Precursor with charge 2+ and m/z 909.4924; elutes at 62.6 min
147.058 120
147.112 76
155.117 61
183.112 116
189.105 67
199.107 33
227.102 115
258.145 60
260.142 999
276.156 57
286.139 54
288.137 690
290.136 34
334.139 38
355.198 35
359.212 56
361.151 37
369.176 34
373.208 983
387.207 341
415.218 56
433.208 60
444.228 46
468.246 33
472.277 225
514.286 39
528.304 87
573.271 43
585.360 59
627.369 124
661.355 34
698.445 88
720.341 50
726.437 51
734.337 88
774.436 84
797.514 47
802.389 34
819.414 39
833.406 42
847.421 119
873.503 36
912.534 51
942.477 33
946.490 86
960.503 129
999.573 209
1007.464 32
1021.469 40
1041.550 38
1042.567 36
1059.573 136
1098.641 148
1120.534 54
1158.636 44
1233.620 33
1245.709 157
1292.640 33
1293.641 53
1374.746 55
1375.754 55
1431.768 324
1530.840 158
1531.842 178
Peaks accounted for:
y1	147.112
y2	276.156
y3	373.208
y4	472.277
y5	585.360
y6	698.445
y7	797.514
y8	912.534
y9	999.573
y10	1098.641
y11	1245.709
y12	1374.746
y13	1431.768
y14	1530.840
b2	288.137
b3	387.207
b4	444.228
b5	573.271
b6	720.341
b7	819.414
b9	1021.469
b10	1120.534
b11	1233.620
y2-H2O	258.145
y3-H2O	355.198
a1	147.058
a2	260.142
a3	359.212
internal-PE-CO	199.107
internal-PE	227.102
internal-VGE	286.139
internal-GEF	334.139
internal-SDVL	415.218
internal-VGEF	433.208
y12 iso1	1375.754
y14 iso1	1531.842
Leading candidate: C[Propionamide]LVGEFVSDVLLVPEK
Conf.: 70%
Neutral mass: 1816.970 Da

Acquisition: The sample comes from Homo sapiens. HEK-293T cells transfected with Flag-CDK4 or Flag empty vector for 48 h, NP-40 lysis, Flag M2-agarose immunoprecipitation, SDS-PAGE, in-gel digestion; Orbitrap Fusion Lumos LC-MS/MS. Sample details: strain: HEK-293T; material: cells; genotype: Flag-CDK4 overexpression; treatment: anti-Flag immunoprecipitation; time: 48 h after transfection; extract: Flag M2-agarose pull-down, SDS-PAGE. For digestion, trypsin was used. The fragmentation method was HCD, and the measurements were made on Orbitrap Fusion Lumos.